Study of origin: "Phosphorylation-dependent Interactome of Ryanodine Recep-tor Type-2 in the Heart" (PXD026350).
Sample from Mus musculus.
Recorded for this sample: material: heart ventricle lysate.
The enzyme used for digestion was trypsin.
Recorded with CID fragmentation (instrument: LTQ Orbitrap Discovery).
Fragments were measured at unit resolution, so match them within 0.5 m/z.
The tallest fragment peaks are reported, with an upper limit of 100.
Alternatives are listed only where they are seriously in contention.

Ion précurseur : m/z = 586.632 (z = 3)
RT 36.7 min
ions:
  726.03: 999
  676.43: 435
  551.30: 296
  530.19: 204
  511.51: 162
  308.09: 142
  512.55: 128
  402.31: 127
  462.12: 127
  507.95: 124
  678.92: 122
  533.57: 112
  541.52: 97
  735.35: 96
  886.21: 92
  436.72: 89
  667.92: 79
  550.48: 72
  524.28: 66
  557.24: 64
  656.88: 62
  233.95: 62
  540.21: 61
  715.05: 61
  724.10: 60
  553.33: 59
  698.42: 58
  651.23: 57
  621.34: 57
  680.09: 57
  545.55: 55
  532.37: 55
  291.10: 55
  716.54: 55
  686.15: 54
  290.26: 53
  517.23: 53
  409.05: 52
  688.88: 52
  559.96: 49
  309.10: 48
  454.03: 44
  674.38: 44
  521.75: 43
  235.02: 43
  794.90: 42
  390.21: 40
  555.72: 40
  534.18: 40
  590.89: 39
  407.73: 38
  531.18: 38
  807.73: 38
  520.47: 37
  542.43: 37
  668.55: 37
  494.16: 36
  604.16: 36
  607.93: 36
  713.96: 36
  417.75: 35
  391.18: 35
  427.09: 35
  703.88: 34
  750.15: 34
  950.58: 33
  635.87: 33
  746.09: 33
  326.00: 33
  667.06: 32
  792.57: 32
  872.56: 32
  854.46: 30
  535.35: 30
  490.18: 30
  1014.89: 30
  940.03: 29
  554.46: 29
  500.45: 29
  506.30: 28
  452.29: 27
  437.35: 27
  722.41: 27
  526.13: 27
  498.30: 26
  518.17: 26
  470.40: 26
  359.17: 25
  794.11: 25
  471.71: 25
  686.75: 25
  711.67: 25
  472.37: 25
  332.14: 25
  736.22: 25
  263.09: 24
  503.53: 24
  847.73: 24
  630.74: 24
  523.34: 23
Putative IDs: {"LH(+57.02)VYSSAAHFADVAGR": 0.45, "(+57.02)-LHVYSSAAHFADVAGR": 0.40}
From protein: Ryanodine receptor 2 (Ryr2, E9Q401) | Residues: 505-520 | Species: Mus musculus
Assignments for the first candidate: b2 = 308.09, y4 = 402.31, y8++ = 436.72, y10++ = 507.95, y5 = 517.23, y11++ = 551.30, y13++ = 676.43, b12++ = 678.92, y14++ = 726.03, y7 = 735.35, y7 isotope = 736.22, b8 = 886.21